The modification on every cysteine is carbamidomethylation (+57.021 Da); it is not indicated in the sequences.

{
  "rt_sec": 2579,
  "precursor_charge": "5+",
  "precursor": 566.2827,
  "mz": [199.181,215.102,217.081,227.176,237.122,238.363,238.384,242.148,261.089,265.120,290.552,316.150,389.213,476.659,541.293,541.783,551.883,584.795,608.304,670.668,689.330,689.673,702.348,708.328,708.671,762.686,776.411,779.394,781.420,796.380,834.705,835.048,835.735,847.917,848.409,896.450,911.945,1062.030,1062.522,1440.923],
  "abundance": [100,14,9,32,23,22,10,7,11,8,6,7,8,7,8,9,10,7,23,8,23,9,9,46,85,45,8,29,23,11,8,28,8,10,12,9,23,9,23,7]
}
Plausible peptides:
#1 IIVDTYGGWGAHGGGAFSGKDYTKVDR | 99%
Modifications: none
Elemental formula: C127H187N35O39
Mass error: +1.6 ppm
Share of listed intensity explained: 65%
Observed mass: 2826.377 Da
Peaks accounted for:
a2 199.181
int. VD 215.102
int. DT 217.081
b2 227.176
int. TY-CO 237.122
int. TY 265.120
int. VDT 316.150
y3 389.213
y9²⁺ 541.293
y10²⁺ 584.795
y18³⁺ 608.304
y20³⁺ 689.330
y21³⁺ 708.328
y22³⁺ 762.686
y15²⁺ 779.394
y6 781.420
y23³⁺ 796.380
y24³⁺ 834.705
y16²⁺ 847.917
y7 896.450
y18²⁺ 911.945
b10 1062.522

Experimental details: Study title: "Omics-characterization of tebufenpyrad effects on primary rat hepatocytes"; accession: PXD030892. The analysed material came from Rattus norvegicus. Cells lysed in IP lysis buffer; media proteins acetone-precipitated; urea denaturation, TCEP reduction, iodoacetamide alkylation, trypsin digestion, C18 tip desalting; LC-MS/MS on Q Exactive. Experimental condition: treatment: vehicle (DMSO); dose: 0 µM (1% DMSO); time: 24 h. Protease: trypsin. Instrument of acquisition: Q Exactive.